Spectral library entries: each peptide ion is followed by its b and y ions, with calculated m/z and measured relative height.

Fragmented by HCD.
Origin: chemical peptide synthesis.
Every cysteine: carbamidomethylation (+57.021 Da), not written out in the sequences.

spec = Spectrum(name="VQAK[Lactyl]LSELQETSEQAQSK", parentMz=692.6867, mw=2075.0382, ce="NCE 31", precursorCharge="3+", peakList={147.113: (52, "y1"), 228.134: (52, "b2"), 234.145: (76, "y2"), 299.171: (19, "b3"), 350.205: (4, "b6++"), 362.203: (18, "y3"), 389.190: (5, "y7++"), 414.727: (5, "b7++"), 433.241: (58, "y4"), 439.714: (6, "y8++"), 499.287: (44, "b4"), 561.299: (40, "y5"), 568.265: (6, "y10++"), 599.819: (9, "b10++"), 612.372: (48, "b5"), 650.343: (31, "b11++"), 690.342: (38, "y6"), 699.404: (24, "b6"), 777.374: (100, "y7"), 789.386: (2, "y14++"), 822.410: (4, "b14++"), 828.446: (53, "b7"), 878.421: (59, "y8"), 941.530: (26, "b8"), 1007.464: (68, "y9"), 1069.589: (1, "b9"), 1135.523: (29, "y10"), 1248.607: (10, "y11")})

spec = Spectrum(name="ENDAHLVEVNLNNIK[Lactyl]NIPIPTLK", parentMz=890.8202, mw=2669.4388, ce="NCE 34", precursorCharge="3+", peakList={147.113: (7, "y1"), 244.093: (1, "b2"), 260.197: (11, "y2"), 359.120: (2, "b3"), 361.245: (5, "y3"), 430.157: (1, "b4"), 454.709: (2, "b8++"), 458.297: (100, "y4"), 504.243: (1, "b9++"), 561.265: (4, "b10++"), 567.216: (14, "b5"), 571.381: (3, "y5"), 617.807: (2, "b11++"), 668.434: (57, "y6"), 674.828: (1, "b12++"), 680.300: (19, "b6"), 731.850: (5, "b13++"), 779.368: (22, "b7"), 781.518: (10, "y7"), 788.392: (3, "b14++"), 895.561: (20, "y8"), 908.411: (23, "b8"), 1002.013: (1, "b17++"), 1007.479: (20, "b9"), 1095.677: (29, "y9"), 1121.522: (20, "b10"), 1208.761: (6, "y10"), 1234.606: (8, "b11"), 1322.804: (3, "y11"), 1348.649: (4, "b12"), 1436.847: (2, "y12"), 1462.692: (6, "b13"), 1575.776: (7, "b14")})

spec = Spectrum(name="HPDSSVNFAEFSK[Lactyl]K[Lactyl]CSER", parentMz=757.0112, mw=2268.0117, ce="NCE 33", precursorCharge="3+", peakList={175.119: (71, "y1"), 235.119: (32, "b2"), 304.162: (15, "y2"), 312.143: (3, "b6++"), 369.164: (9, "b7++"), 391.194: (59, "y3"), 437.178: (4, "b4"), 442.698: (19, "b8++"), 478.217: (11, "b9++"), 524.210: (17, "b5"), 593.282: (3, "y8++"), 623.278: (22, "b6"), 737.321: (100, "b7"), 884.390: (36, "b8"), 955.427: (26, "b9"), 1084.469: (65, "b10"), 1185.557: (16, "y8"), 1231.538: (8, "b11"), 1318.570: (17, "b12"), 1518.686: (8, "b13")})

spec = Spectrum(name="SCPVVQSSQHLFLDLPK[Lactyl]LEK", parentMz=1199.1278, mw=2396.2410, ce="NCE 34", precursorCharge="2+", peakList={147.113: (17, "y1"), 276.155: (13, "y2"), 389.239: (23, "y3"), 589.356: (15, "y4"), 686.408: (100, "y5"), 799.492: (39, "y6"), 914.519: (16, "y7"), 977.536: (12, "y16++"), 1027.603: (11, "y8"), 1174.672: (28, "y9"), 1287.756: (14, "y10"), 1424.815: (15, "y11"), 1726.937: (11, "y14")})

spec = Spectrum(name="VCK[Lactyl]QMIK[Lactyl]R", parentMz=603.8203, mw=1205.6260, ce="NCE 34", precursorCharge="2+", peakList={175.119: (100, "y1"), 310.183: (5, "y4++"), 375.235: (26, "y2"), 488.319: (22, "y3"), 588.281: (4, "b4"), 619.360: (38, "y4"), 747.418: (67, "y5"), 947.534: (78, "y6"), 1107.565: (29, "y7")})

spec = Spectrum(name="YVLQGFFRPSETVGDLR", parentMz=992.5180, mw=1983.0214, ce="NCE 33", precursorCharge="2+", peakList={175.119: (15, "y1"), 263.139: (13, "b2"), 288.203: (100, "y2"), 376.223: (2, "b3"), 460.251: (1, "y4"), 565.302: (2, "y10++"), 660.367: (5, "y6"), 973.495: (15, "y9"), 1011.541: (6, "b8"), 1324.668: (4, "b11"), 1696.833: (60, "b15"), 1809.917: (1, "b16")})

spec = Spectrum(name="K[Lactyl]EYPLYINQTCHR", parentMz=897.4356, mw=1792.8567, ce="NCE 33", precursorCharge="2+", peakList={175.119: (25, "y1"), 312.178: (9, "y2"), 330.166: (100, "b2"), 493.229: (71, "b3"), 590.282: (4, "b4"), 703.366: (6, "b5"), 866.429: (8, "b6")})

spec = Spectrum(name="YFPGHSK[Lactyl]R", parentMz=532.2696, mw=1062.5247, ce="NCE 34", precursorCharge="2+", peakList={175.119: (13, "y1"), 300.167: (25, "y4++"), 311.139: (5, "b2"), 328.677: (12, "y5++"), 375.235: (3, "y2"), 377.204: (100, "y6++"), 450.738: (10, "y7++"), 462.267: (15, "y3"), 599.326: (9, "y4"), 656.347: (23, "y5"), 753.400: (84, "y6"), 900.469: (1, "y7")})

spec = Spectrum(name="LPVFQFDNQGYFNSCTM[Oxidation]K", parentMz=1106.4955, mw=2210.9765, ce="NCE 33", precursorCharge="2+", peakList={211.144: (100, "b2"), 294.148: (28, "y2"), 310.213: (46, "b3"), 395.196: (33, "y3"), 457.281: (25, "b4"), 585.340: (21, "b5")})

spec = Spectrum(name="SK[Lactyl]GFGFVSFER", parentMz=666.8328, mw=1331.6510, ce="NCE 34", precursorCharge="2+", peakList={175.119: (13, "y1"), 288.155: (22, "b2"), 304.162: (3, "y2"), 345.177: (27, "b3"), 451.230: (4, "y3"), 492.245: (1, "b4"), 538.262: (16, "y4"), 549.267: (1, "b5"), 623.317: (1, "y10++"), 637.330: (12, "y5"), 696.335: (1, "b6"), 784.399: (8, "y6"), 841.420: (37, "y7"), 988.489: (18, "y8"), 1029.504: (2, "b9"), 1045.510: (100, "y9")})

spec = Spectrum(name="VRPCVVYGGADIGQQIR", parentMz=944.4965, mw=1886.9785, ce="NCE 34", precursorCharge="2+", peakList={175.119: (30, "y1"), 256.177: (25, "b2"), 288.203: (3, "y2"), 416.262: (2, "y3"), 513.260: (2, "b4"), 587.787: (3, "b11++"), 601.342: (7, "y5"), 612.329: (4, "b5"), 672.840: (1, "b13++"), 711.397: (7, "b6"), 714.426: (96, "y6"), 736.869: (1, "b14++"), 800.899: (3, "b15++"), 816.912: (9, "y15++"), 829.453: (4, "y7"), 857.441: (2, "b16++"), 874.460: (7, "b7"), 894.962: (2, "y16++"), 900.490: (1, "y8"), 931.482: (2, "b8"), 957.511: (6, "y9"), 988.503: (3, "b9"), 1014.533: (22, "y10"), 1059.540: (4, "b10"), 1174.567: (100, "b11"), 1177.596: (29, "y11"), 1276.664: (25, "y12"), 1287.651: (8, "b12"), 1344.673: (10, "b13"), 1375.733: (10, "y13"), 1472.731: (11, "b14"), 1535.763: (5, "y14"), 1600.790: (5, "b15"), 1632.816: (56, "y15"), 1713.874: (5, "b16")})

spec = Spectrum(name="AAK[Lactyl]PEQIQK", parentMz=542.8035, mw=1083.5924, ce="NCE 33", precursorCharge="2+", peakList={143.081: (7, "b2"), 147.113: (7, "y1"), 275.171: (5, "y2"), 343.198: (36, "b3"), 371.708: (4, "y6++"), 388.255: (5, "y3"), 440.250: (4, "b4"), 471.766: (14, "y7++"), 507.285: (1, "y8++"), 516.314: (6, "y4"), 569.293: (1, "b5"), 645.357: (4, "y5"), 697.352: (1, "b6"), 742.409: (100, "y6"), 810.436: (1, "b7"), 942.525: (8, "y7"), 1013.563: (1, "y8")})

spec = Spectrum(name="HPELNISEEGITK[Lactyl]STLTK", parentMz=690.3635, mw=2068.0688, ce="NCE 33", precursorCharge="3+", peakList={147.113: (49, "y1"), 235.119: (33, "b2"), 248.160: (34, "y2"), 361.245: (13, "y3"), 396.206: (7, "b7++"), 425.748: (22, "y7++"), 462.292: (17, "y4"), 477.246: (10, "b4"), 549.324: (46, "y5"), 591.289: (51, "b5"), 660.825: (9, "b12++"), 704.373: (53, "b6"), 749.440: (45, "y6"), 791.405: (22, "b7"), 850.488: (100, "y7"), 920.447: (25, "b8"), 963.572: (16, "y8"), 1020.594: (46, "y9"), 1106.511: (57, "b10"), 1149.636: (16, "y10"), 1278.679: (13, "y11")})